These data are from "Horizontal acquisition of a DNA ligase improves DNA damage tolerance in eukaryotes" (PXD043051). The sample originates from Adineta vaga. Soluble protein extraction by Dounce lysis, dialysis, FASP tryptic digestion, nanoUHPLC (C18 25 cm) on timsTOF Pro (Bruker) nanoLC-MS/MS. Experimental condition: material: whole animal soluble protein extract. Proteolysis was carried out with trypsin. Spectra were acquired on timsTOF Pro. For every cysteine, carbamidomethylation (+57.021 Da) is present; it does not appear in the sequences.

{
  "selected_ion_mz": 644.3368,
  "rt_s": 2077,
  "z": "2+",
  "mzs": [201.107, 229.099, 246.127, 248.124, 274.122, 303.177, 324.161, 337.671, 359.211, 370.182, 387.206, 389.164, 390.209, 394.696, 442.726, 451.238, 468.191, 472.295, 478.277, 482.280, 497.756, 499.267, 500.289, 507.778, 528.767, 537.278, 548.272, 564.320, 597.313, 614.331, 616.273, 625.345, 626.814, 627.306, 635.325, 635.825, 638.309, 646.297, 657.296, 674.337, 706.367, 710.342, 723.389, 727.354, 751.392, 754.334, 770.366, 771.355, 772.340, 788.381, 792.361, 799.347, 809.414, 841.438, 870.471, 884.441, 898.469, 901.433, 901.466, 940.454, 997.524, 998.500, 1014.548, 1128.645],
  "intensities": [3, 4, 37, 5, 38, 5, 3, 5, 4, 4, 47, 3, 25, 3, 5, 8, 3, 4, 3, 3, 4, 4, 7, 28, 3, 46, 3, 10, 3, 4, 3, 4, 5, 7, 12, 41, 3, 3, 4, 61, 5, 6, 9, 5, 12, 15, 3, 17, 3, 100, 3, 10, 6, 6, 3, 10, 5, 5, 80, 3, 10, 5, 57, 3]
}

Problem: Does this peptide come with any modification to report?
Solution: No, none to report.

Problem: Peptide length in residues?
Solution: 10 residues.

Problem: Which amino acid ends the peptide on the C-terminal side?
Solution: R (arginine).

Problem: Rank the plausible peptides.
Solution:
#1 CLLLNHFSQR: 0.99

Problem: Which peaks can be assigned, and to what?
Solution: {"a(2)": 246.127, "b(2)": 274.122, "y(2)": 303.177, "y(5)^2": 337.671, "a(3)": 359.211, "b(3)": 387.206, "y(3)": 390.209, "y(6)^2": 394.696, "y(7)-NH3^2": 442.726, "y(7)^2": 451.238, "a(4)": 472.295, "int(LLNH)": 478.277, "b(4)-H2O": 482.280, "y(8)-NH3^2": 499.267, "b(4)": 500.289, "y(8)^2": 507.778, "y(4)": 537.278, "b(9)-H2O^2": 548.272, "y(9)^2": 564.320, "b(5)": 614.331, "p-H2O^2": 635.325, "p-NH3^2": 635.825, "y(5)": 674.337, "b(6)": 751.392, "y(6)-H2O": 770.366, "y(6)-NH3": 771.355, "y(6)": 788.381, "a(7)": 870.471, "y(7)-NH3": 884.441, "b(7)": 898.469, "y(7)": 901.466, "y(8)-NH3": 997.524, "y(8)": 1014.548}

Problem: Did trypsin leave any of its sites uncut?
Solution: None were missed.

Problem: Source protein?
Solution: Uncharacterized protein (XAT740_LOCUS56654, A0A816F9Q2, Adineta ricciae), residues 324 to 333 (not unique: other genes encoding it, 7).

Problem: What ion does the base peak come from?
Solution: m/z 788.381 corresponds to y(6), i.e. the last 6 residues (NHFSQR), charge 1+.